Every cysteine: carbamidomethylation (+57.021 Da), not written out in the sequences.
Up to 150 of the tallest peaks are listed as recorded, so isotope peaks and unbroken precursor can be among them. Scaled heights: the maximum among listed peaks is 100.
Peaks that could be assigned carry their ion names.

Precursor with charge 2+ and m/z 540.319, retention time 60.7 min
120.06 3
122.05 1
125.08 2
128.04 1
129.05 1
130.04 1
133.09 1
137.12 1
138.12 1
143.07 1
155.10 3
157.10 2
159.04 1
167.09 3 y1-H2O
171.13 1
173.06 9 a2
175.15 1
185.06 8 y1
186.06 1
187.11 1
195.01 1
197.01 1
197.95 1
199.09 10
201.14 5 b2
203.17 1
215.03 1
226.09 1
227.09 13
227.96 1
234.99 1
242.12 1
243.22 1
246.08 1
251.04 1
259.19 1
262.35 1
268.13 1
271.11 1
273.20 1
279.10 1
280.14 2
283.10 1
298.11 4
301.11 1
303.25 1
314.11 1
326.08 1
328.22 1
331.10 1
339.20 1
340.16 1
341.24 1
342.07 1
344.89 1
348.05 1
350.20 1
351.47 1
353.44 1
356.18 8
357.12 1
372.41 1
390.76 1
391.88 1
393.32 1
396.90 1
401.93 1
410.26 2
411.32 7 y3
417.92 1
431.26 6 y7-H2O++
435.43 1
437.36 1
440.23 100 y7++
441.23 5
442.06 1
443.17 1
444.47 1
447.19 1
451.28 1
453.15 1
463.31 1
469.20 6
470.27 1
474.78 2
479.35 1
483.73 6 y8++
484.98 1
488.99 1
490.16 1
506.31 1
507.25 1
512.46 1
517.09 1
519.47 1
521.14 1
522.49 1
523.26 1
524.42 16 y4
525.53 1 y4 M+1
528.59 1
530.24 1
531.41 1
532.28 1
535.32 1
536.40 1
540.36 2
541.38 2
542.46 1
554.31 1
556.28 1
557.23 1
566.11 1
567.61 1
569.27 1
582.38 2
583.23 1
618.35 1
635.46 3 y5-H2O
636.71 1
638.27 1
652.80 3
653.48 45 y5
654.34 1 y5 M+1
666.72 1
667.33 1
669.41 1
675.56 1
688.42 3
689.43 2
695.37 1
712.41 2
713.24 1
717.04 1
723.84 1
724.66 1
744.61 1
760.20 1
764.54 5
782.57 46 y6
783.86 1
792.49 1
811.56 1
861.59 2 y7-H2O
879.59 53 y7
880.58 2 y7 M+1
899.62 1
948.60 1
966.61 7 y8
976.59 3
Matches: {"LSPEELLLR[Label:13C(6)15N(4)]": "secure"}
PTMs: a heavy SILAC label on R9; Theoretical neutral mass: 1078.6262 Da; Share of listed intensity explained: 65%; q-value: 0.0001; Measured neutral mass: 1078.623 Da; Order not shown by the fragments: none

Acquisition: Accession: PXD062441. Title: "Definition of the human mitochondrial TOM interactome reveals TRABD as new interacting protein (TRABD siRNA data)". The sample material stems from Homo sapiens. Experimental condition: strain: HEK293 Flp-In T-REx; material: whole cell lysate; medium: SILAC DMEM high glucose with 10% dialyzed FBS; time: 72 h after siRNA transfection; silac mix: TRABD siRNA versus non-targeting siRNA. The proteins were cleaved with trypsin. The spectra come from Orbitrap Ascend, and fragmentation was by HCD. Expect fragment mass errors of up to 0.5 m/z.